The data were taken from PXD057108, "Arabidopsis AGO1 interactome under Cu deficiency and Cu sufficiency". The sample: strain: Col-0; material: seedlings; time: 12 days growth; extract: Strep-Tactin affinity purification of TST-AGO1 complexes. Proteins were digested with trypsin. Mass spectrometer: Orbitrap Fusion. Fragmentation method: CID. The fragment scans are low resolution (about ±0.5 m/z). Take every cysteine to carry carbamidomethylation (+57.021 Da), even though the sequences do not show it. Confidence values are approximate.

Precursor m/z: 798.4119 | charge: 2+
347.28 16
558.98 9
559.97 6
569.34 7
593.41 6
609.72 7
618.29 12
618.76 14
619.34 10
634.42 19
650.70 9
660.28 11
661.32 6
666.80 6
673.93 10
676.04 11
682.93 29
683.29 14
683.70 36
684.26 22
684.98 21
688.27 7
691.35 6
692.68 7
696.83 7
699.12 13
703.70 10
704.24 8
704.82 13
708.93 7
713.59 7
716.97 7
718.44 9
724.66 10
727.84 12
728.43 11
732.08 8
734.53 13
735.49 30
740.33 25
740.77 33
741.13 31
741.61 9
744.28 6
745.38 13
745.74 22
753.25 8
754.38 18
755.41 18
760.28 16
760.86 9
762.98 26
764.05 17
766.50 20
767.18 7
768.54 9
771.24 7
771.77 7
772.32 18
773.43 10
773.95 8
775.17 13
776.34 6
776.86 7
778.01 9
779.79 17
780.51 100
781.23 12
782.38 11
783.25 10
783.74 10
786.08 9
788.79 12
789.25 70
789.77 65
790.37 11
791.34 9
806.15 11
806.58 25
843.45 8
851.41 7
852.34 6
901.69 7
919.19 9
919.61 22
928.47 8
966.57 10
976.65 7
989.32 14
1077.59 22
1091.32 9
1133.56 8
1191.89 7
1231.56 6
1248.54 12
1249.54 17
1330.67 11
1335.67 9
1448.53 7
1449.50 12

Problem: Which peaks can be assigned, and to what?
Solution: 347.28 [y3], 634.42 [y6], 735.49 [y7], 806.58 [y8], 919.61 [y9], 1077.59 [y11], 1249.54 [b13], 718.44 [y7-NH3], 901.69 [y9-H2O], 660.28 [b7-NH3], 772.32 [b8-H2O], 843.45 [b9-H2O], 1133.56 [b12-NH3], 1231.56 [b13-H2O], 1330.67 [b14-H2O], 789.25 [precursor-H2O(2+)]

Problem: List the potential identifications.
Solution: STSENGTLATSTVVTK, near certain, 99%

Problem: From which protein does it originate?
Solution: Uncharacterized protein (At3g45630, A0A654FD35), residues 330 to 345 (shared; other genes: 1).

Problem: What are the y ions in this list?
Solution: y3, y6, y7, y8, y9 and y11.